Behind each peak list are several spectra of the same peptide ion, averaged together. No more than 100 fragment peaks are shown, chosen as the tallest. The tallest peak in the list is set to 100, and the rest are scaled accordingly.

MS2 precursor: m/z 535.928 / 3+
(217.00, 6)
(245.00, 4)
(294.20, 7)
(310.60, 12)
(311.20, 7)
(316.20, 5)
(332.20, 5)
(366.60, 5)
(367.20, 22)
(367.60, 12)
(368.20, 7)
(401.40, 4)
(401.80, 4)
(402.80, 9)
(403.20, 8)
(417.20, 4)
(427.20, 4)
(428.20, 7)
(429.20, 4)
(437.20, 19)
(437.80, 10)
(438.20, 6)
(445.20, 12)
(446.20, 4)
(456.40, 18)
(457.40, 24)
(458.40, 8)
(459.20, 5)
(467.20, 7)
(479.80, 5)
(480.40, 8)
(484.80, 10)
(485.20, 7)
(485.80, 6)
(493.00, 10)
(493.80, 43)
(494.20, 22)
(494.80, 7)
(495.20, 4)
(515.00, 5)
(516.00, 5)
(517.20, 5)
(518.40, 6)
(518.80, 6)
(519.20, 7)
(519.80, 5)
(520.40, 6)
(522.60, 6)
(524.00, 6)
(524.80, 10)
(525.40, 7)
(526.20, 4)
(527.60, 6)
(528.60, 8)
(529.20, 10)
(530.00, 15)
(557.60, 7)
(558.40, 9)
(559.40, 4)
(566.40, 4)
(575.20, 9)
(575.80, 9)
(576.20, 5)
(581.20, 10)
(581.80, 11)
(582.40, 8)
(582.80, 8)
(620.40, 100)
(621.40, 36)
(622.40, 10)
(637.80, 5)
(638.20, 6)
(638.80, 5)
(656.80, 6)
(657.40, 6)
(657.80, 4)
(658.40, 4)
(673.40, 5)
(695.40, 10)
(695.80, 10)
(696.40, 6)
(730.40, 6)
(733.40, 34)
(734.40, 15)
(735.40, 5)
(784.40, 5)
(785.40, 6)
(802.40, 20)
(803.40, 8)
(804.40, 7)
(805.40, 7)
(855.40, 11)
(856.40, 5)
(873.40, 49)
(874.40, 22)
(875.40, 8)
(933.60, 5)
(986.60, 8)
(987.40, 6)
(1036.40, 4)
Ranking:
1. DTDIIDEAIYYFK - very strong, 99%
Modified residues: none
Molecular formula: C75H108N14O25
Monoisotopic mass: 1604.7610 Da
Explained intensity: 54%
Bonds covered: 10 of 12
Residues whose order the peaks leave open: D1-T2, F12-K13
Assigned peaks:
mz,ion
294.20,y(2)
457.40,y(3)
620.40,y(4)
733.40,y(5)
367.20,y(5)^2
402.80,y(6)^2
933.60,y(7)
524.80,y(8)^2
581.20,y(9)^2
695.40,y(11)^2
332.20,b(3)
445.20,b(4)
558.40,b(5)
673.40,b(6)
802.40,b(7)
873.40,b(8)
437.20,b(8)^2
493.80,b(9)^2
575.20,b(10)^2
427.20,b(4)-H2O
855.40,b(8)-H2O
484.80,b(9)-H2O^2
530.00,prec-H2O^3
446.20,b(4) iso1
458.40,y(3) iso1
559.40,b(5) iso1
621.40,y(4) iso1
734.40,y(5) iso1
803.40,b(7) iso1
856.40,b(8)-H2O iso1
874.40,b(8) iso1

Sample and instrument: Sample source (organism): Danio rerio. How were the ions fragmented? By CID. MS2 resolution: low (0.5 m/z tolerance).